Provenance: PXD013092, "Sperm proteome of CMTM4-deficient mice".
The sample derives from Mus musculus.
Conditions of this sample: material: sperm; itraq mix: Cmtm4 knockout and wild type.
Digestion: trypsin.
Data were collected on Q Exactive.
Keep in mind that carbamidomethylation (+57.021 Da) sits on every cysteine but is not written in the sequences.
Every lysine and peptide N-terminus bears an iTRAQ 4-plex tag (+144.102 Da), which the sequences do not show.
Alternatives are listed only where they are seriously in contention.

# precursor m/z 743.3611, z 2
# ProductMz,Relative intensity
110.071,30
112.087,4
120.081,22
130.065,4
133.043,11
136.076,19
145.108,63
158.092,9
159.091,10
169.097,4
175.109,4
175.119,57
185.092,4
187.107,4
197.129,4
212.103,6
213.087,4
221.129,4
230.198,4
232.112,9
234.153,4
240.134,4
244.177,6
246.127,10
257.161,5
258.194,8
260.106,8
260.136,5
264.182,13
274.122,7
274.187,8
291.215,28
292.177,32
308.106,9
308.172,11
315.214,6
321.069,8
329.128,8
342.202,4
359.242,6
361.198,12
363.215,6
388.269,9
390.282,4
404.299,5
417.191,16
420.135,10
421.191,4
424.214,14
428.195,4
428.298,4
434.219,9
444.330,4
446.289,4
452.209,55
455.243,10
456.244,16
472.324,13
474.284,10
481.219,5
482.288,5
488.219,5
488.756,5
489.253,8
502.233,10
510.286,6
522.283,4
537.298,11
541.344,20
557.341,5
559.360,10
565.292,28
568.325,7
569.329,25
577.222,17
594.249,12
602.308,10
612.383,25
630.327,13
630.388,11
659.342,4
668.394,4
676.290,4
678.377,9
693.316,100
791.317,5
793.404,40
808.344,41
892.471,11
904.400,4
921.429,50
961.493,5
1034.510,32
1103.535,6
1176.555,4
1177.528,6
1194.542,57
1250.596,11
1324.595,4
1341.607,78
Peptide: FCILDVCCVR
Assignment confidence: 0.99
Other candidates: n/a
Modified residues: only the fixed ones | Monoisotopic mass: 1484.7060 Da | Matched intensity: 58% | Bonds covered: 9 of 9 | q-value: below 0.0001 | Protein match: E3 ubiquitin-protein ligase TM129 (Tmem129, Q8K304) | Protein positions: 353-362 | Order taken from the database: none
Identified fragments: 175.119 (y1); 274.187 (y2); 434.219 (y3); 594.249 (y4); 693.316 (y5); 808.344 (y6); 921.429 (y7); 1034.510 (y8); 1194.542 (y9); 292.177 (b1); 452.209 (b2); 565.292 (b3); 678.377 (b4); 793.404 (b5); 892.471 (b6); 158.092 (y1-NH3); 257.161 (y2-NH3); 417.191 (y3-NH3); 577.222 (y4-NH3); 676.290 (y5-NH3); 791.317 (y6-NH3); 904.400 (y7-NH3); 264.182 (a1); 424.214 (a2); 537.298 (a3); 232.112 (int. VC-CO); 246.127 (int. CI-CO); 260.106 (int. VC); 274.122 (int. CI); 321.069 (int. CC); 342.202 (int. ILD); 420.135 (int. VCC); 488.219 (int. LDVC); 502.233 (int. CILD); 112.087 (R-NH3 immonium); 120.081 (F immonium); 133.043 (C(cam) immonium); 145.108 (intact tag)